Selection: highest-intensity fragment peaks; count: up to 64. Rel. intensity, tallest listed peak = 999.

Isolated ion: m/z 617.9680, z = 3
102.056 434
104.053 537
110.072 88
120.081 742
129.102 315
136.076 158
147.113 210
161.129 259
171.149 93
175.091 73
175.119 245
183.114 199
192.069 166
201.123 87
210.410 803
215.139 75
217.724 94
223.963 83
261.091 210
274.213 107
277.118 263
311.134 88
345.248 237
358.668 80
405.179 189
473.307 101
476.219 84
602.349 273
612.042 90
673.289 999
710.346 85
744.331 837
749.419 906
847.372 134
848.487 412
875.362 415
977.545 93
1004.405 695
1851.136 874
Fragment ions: -
Proposed sequence: no peptide assigned
Measured neutral mass: 1850.882 Da

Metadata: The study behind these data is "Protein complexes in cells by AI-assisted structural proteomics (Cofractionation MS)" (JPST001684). The sample is from Bacillus subtilis subsp. subtilis str. 168. Sample conditions: strain: 168. Protein digestion was performed with trypsin. Spectra from Q Exactive.